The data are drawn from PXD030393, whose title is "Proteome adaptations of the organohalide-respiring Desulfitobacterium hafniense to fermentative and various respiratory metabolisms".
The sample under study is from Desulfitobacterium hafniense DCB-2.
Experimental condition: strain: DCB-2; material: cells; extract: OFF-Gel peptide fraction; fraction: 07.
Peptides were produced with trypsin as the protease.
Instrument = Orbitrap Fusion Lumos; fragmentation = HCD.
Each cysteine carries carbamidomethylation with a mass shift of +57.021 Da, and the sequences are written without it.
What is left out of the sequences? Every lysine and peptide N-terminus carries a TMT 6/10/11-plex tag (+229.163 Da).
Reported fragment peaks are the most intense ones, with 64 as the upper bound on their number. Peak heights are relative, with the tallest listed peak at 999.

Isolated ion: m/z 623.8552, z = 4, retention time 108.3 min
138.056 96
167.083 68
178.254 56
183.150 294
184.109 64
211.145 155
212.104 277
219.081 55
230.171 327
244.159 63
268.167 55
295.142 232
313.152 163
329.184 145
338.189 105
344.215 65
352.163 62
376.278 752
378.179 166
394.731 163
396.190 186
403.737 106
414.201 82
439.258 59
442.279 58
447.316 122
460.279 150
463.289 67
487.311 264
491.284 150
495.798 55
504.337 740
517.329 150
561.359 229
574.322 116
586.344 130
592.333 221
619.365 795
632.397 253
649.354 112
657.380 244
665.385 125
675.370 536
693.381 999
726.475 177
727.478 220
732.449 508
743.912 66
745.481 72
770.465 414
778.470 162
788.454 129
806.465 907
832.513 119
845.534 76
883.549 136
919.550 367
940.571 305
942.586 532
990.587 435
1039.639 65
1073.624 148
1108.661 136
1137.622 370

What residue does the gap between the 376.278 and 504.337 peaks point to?
The gap equals 128.059 and corresponds to glutamine (Q), which has a residue mass of 128.059.

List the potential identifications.
GGFTTILAM[Oxidation]PNTTPILDQK
P(correct): 0.99

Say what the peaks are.
376.278: y1; 504.337: y2; 619.365: y3; 732.449: y4; 845.534: y5; 942.586: y6; 344.215: b2; 491.284: b3; 592.333: b4; 693.381: b5; 806.465: b6; 919.550: b7; 990.587: b8; 1137.622: b9; 487.311: y2-NH3; 244.159: y2-NH3 2+; 574.322: b4-H2O; 675.370: b5-H2O; 788.454: b6-H2O; 1073.624: b9-CH4SO; 463.289: a3; 665.385: a5; 778.470: a6; 183.150: int(PI-CO); 184.109: int(PN-CO); 211.145: int(PI); 212.104: int(PN); 219.081: int(AM[Oxidation]); 295.142: int(PNT-H2O); 313.152: int(PNT); 414.201: int(PNTT); 439.258: int(PILD); 230.171: cleaved tag

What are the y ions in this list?
y1, y2, y3, y4, y5 and y6.

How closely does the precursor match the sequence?
By calculation the m/z is 623.8513, which means an error of +6.2 ppm.